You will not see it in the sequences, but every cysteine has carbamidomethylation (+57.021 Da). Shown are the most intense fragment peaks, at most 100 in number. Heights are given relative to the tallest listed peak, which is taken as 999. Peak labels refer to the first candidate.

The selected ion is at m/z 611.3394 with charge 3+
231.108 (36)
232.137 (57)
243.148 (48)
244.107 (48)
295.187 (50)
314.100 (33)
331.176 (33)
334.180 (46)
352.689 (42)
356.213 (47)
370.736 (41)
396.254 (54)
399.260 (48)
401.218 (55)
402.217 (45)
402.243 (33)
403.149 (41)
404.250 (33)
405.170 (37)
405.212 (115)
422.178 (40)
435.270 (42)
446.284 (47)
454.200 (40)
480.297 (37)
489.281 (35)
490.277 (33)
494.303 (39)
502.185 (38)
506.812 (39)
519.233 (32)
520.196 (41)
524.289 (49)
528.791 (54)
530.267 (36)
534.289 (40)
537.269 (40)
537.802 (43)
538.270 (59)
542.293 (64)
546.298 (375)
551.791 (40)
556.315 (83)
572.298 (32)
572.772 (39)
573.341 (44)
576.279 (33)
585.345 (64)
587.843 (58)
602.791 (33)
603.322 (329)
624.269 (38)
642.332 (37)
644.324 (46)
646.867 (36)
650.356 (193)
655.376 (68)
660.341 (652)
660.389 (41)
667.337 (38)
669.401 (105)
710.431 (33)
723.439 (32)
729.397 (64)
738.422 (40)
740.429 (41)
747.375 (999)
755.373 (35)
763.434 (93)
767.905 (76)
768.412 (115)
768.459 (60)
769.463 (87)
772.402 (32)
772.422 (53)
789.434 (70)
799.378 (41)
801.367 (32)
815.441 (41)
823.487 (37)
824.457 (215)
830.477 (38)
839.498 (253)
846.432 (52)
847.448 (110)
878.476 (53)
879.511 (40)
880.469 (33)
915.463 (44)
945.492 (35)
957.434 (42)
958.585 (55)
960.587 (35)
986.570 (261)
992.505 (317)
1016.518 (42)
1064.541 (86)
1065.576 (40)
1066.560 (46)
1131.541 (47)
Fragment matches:
y2 232.137
y4 402.243
y5 489.281
y6 546.298
y7 603.322
y8 660.341
y9 747.375
y10 846.432
y12 1064.541
y16^2 767.905
y17^2 824.457
b6 669.401
b7 768.459
b8 839.498
b9 986.570
y8-H2O 642.332
y17-H2O^2 815.441
internal-AFVS 405.212
y16^2+i 768.412
Peptide call: ALLENKVAFVSGGGSGIGR - 99%
PTMs: none
Formula: C80H134N24O25
Calculated monoisotopic mass: 1830.9952 Da
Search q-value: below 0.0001
Measured neutral mass: 1830.996 Da

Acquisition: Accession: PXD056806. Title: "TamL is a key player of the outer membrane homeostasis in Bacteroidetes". organism=Flavobacterium johnsoniae. Conditions of this sample: medium: CYE medium. Digestion protease: trypsin. Mass spectrometer used: timsTOF Pro.